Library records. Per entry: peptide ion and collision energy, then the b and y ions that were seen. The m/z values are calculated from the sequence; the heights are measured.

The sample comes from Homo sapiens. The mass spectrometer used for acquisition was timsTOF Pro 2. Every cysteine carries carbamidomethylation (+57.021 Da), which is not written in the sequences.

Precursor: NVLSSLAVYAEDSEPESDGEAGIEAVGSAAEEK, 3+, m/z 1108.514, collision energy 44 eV
327.203 [56.9] "b3"
405.198 [62.5] "y3"
414.235 [88.9] "b4"
476.235 [59.7] "y4"
547.272 [30.6] "y5"
552.283 [62.5] "y11^2"
614.351 [100.0] "b6"
616.312 [62.5] "y13^2"
634.304 [68.1] "y6"
680.833 [31.9] "y14^2"
685.388 [63.9] "b7"
691.326 [83.3] "y7"
784.456 [69.4] "b8"
790.394 [76.4] "y8"
861.431 [30.6] "y9"
923.421 [62.5] "y19^2"
947.520 [50.0] "b9"
990.474 [16.7] "y10"
1018.557 [37.5] "b10"
1103.558 [13.9] "y11"
1147.599 [13.9] "b11"
1153.493 [36.1] "y23^2"
1160.579 [15.3] "y12"
1189.012 [31.9] "y24^2"
1320.078 [13.9] "y26^2"

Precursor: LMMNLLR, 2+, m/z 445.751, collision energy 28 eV
288.203 [17.3] "y2"
376.172 [48.4] "b3"
401.287 [7.7] "y3"
490.215 [3.8] "b4"
515.330 [49.4] "y4"
646.370 [100.0] "y5"
777.411 [39.1] "y6"

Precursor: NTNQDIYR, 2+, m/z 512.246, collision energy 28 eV
330.141 [52.5] "b3"
338.182 [48.5] "y2"
451.266 [87.9] "y3"
566.293 [79.8] "y4"
694.352 [52.5] "y5"
808.395 [100.0] "y6"
909.442 [21.2] "y7"

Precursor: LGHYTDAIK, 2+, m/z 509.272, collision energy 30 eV
308.172 [20.9] "b3"
331.234 [27.0] "y3"
446.261 [33.1] "y4"
471.235 [27.7] "b4"
547.309 [60.8] "y5"
572.283 [6.8] "b5"
687.310 [31.8] "b6"
710.372 [65.5] "y6"
758.347 [100.0] "b7"
847.431 [31.1] "y7"
871.431 [15.5] "b8"
904.452 [23.0] "y8"